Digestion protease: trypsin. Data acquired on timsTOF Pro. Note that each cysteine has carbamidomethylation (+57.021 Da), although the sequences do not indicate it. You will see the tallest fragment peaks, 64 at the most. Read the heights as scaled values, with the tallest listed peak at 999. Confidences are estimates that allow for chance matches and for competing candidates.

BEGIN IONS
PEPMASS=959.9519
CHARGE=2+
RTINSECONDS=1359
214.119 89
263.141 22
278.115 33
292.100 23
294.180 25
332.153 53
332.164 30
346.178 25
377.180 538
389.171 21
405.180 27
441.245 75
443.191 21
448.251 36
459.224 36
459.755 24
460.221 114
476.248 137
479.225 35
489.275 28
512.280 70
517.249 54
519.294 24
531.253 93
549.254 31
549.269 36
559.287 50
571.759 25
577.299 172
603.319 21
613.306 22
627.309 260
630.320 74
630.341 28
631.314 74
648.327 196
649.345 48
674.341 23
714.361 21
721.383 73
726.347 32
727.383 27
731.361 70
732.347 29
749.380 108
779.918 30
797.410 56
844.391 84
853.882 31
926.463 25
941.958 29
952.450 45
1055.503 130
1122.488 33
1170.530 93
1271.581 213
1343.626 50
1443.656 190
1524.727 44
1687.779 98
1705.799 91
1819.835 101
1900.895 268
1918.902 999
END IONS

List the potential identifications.
VNYVTATDEEAVDAFFK
Confidence in the match: 99%
Alternative assignments: none found

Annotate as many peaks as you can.
294.180 (y2+ +FK), 441.245 (y3+ +F), 512.280 (y4+ +A), 627.309 (y5+ +D), 797.410 (y7+ +AV), 926.463 (y8+ +E), 1055.503 (y9+ +E), 1170.530 (y10+ +D), 1271.581 (y11+ +T), 1443.656 (y13+ +TA), 1705.799 (y15+ +YV), 1819.835 (y16+ +N), 214.119 (b2+ +VN), 377.180 (b3+ +Y), 476.248 (b4+ +V), 577.299 (b5+ +T), 648.327 (b6+ +A), 749.380 (b7+ +T), 1122.488 (b10+ +DEE), 1524.727 (y14-H2O+), 1687.779 (y15-H2O+), 844.391 (y15-H2O++), 459.224 (b4-NH3+), 559.287 (b5-H2O+), 630.320 (b6-H2O+), 631.314 (b6-NH3+), 731.361 (b7-H2O+), 732.347 (b7-NH3+), 448.251 (a4+), 721.383 (a7+), 1918.902 (prec+), 278.115 (NY internal)

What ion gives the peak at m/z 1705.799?
It is y15+ at m/z 1705.799: the last 15 residues (YVTATDEEAVDAFFK), charge 1+.

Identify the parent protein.
Tryptophan synthase beta chain (trpB, B2UM74), residues 330 to 346.

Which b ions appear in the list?
b2, b3, b4, b5, b6, b7 and b10.